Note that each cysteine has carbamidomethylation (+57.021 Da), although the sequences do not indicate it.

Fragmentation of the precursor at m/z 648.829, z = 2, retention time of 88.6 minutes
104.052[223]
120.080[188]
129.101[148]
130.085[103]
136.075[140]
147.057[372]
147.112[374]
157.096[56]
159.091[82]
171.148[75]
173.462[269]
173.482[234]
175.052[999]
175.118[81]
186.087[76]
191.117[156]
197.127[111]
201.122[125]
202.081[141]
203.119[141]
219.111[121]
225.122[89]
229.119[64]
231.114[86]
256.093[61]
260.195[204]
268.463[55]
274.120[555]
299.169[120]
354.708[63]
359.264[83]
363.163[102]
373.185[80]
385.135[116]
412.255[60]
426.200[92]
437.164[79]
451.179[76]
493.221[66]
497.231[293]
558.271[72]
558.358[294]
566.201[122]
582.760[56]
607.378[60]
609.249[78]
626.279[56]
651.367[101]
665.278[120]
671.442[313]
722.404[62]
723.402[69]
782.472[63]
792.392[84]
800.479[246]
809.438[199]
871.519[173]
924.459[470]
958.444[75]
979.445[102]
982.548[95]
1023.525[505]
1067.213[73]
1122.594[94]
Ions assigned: 147.11 = y1 +K; 260.20 = y2 +I; 359.26 = y3 +V; 651.37 = y5 +YE; 722.40 = y6 +A; 809.44 = y7 +S; 924.46 = y8 +D; 1023.53 = y9 +V; 1122.59 = y10 +V; 175.05 = b1 +[Carbamyl]-M; 274.12 = b2 +V; 373.19 = b3 +V; 129.10 = y1-H2O; 130.09 = y1-NH3; 147.06 = a1; 437.16 = int(DSAY); 451.18 = int(SAYE); 104.05 = immonium M; 136.08 = immonium Y
Peptide: [Carbamyl]-MVVDSAYEVIK
Confidence: 85%
Competing matches: anything else (15%)
Explained intensity: 48%
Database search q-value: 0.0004
Order not fixed by the main ion series: Y7-E8

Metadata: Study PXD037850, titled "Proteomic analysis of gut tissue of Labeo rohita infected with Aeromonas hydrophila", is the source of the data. The sample was sourced from Labeo rohita. Experimental condition: material: intestine tissue; treatment: vehicle (PBS injection); time: 48 hours post infection. The digestion used trypsin. Spectra from Orbitrap Fusion, fragmentation method HCD.